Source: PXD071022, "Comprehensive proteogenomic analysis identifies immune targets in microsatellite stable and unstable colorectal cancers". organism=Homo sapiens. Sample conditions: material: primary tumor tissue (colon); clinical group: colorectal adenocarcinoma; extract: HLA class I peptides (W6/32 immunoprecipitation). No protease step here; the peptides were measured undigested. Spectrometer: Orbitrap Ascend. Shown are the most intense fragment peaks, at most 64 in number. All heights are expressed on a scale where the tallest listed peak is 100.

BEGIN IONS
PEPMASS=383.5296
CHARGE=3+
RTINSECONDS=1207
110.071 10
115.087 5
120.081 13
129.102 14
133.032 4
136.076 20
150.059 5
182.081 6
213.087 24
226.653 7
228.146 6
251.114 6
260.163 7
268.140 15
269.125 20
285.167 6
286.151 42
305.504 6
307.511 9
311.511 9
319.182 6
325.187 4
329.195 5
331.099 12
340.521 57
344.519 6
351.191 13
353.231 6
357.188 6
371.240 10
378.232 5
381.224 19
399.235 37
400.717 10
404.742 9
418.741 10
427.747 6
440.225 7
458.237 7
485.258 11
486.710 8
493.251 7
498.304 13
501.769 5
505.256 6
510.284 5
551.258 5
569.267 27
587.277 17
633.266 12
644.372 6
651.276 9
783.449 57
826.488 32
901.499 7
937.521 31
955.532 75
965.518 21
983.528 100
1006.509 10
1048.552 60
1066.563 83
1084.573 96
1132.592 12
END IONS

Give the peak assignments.
651.28 y5; 286.15 b2; 399.24 b3; 498.30 b4; 783.45 b6; 427.75 b7 2+; 983.53 b8; 458.24 y4-CH4SO; 587.28 y5-CH4SO; 633.27 y5-H2O; 268.14 b2-H2O; 269.13 b2-NH3; 381.22 b3-H2O; 418.74 b7-H2O 2+; 965.52 b8-H2O; 371.24 a3; 955.53 a8; 357.19 ERA internal

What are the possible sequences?
ERIVERAEM(+15.99)
Assignment confidence: 99%

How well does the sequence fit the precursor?
The m/z calculates to 383.5291, so the error is +1.2 ppm.

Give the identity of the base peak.
The peak at m/z 983.528 is b8: the first 8 residues (ERIVERAE), charge 1+.